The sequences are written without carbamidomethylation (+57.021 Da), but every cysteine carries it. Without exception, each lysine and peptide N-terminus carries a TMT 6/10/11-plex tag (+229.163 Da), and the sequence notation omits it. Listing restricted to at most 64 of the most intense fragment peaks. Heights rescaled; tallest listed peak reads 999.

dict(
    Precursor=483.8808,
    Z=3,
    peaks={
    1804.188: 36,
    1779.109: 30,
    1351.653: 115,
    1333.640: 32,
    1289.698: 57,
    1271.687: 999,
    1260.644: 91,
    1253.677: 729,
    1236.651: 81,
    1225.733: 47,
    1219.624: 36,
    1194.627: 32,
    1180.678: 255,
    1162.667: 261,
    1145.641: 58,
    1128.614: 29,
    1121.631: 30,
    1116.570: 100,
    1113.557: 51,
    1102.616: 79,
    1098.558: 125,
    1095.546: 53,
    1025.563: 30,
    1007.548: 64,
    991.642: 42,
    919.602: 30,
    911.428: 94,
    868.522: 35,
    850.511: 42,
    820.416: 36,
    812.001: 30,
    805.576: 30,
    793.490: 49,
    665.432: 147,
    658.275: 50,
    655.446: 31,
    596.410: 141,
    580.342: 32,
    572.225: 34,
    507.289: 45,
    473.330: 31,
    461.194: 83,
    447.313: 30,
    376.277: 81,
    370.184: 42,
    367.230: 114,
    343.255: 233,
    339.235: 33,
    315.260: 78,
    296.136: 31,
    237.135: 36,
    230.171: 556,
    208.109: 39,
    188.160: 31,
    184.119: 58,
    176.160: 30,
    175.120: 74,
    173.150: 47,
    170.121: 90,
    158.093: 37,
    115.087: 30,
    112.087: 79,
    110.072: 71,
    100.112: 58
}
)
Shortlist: {"IPRS[Phospho]QGCS[Phospho]R": "strong"}
Molecular formula: C49[13C]4H95N18[15N]O22P2S | Calculated monoisotopic mass: 1448.6200 Da | Precursor mass error: +0.4 ppm | Bond coverage: 3 of 8 | Neutral mass: 1448.621 Da | Residues whose order the peaks leave open: P2-R3, S4-S8
Peak identities:
175.120  y(1)+
343.255  b(1)+
596.410  b(3)+
158.093  y(1)-NH3+
461.194  y(4)-H3PO4+
665.432  b(4)-H3PO4+
793.490  b(5)-H3PO4+
850.511  b(6)-H3PO4+
315.260  a(1)+
112.087  imm(R-NH3)
230.171  cleaved tag

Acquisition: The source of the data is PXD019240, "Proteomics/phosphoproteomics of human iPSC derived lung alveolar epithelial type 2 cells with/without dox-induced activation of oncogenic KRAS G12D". This one is from Homo sapiens. Recorded for this sample: strain: iPSC line with NKX2-1 GFP and SFTPC tdTomato reporters; material: iPSC-derived alveolar epithelial type 2 cells; genotype: doxycycline-inducible KRAS G12D in AAVS1; extract: phosphopeptide enrichment; tmt mix: doxycycline vs vehicle. The digesting enzyme was trypsin. Measured on Q Exactive HF-X. Processing: isotope clusters collapsed and converted to charge 1; other peaks left as measured.